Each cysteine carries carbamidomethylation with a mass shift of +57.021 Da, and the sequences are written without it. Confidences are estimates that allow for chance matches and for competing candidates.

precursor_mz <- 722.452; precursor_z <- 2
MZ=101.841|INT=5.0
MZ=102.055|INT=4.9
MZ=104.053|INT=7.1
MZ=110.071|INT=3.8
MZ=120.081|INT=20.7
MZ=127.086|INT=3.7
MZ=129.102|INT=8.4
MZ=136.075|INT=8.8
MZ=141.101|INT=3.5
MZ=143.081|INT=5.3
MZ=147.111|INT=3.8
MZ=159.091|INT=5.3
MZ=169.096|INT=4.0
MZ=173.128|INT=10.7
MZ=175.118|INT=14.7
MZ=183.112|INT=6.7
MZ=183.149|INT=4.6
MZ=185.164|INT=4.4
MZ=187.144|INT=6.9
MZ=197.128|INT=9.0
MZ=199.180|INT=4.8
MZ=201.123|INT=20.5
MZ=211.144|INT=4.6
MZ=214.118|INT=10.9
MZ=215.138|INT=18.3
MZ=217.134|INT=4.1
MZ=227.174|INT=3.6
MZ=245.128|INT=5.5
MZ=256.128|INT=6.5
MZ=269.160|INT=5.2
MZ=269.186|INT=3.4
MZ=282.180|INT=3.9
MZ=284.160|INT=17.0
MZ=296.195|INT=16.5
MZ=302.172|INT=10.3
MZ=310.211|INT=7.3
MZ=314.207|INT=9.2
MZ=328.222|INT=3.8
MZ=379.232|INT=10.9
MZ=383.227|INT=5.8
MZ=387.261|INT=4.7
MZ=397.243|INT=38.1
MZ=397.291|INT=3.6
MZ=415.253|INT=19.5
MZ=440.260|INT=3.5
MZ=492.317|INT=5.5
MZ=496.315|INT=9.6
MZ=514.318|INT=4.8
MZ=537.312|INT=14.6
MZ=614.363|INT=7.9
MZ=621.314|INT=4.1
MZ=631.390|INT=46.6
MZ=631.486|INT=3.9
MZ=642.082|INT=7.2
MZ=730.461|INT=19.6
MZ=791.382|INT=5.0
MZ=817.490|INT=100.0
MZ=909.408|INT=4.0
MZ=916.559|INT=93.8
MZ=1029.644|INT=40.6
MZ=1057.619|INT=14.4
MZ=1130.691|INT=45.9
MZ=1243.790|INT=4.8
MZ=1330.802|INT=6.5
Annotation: 175.118 = y1, 631.390 = y5, 730.461 = y6, 817.490 = y7, 916.559 = y8, 1029.644 = y9, 1130.691 = y10, 1330.802 = y12, 201.123 = b2, 314.207 = b3, 415.253 = b4, 1057.619 = b10, 614.363 = y5-NH3, 183.112 = b2-H2O, 296.195 = b3-H2O, 397.243 = b4-H2O, 173.128 = a2, 387.261 = a4, 187.144 = internal IT-CO, 197.128 = internal VP, 215.138 = internal IT, 217.134 = internal PF-CO, 245.128 = internal PF, 284.160 = internal SVP, 302.172 = internal SIT, 310.211 = internal ITL-H2O, 328.222 = internal ITL, 383.227 = internal VSVP, 120.081 = Imm-F
First choice: ISITLVSVPFIVR
Probability: 99%
Not ruled out: n/a
Modifications: none
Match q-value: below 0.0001
From protein: Family with sequence similarity 210 member B (FAM210B, A0A8C0SLQ0)
Protein's organism: Canis lupus
Residues whose order the peaks leave open: P9-F10, I11-V12

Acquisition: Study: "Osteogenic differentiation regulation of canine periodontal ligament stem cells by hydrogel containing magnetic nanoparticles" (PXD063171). Species of origin: Canis lupus lupus. Recorded for this sample: material: periodontal ligament stem cells. The sample was digested using trypsin. Instrument = Q Exactive.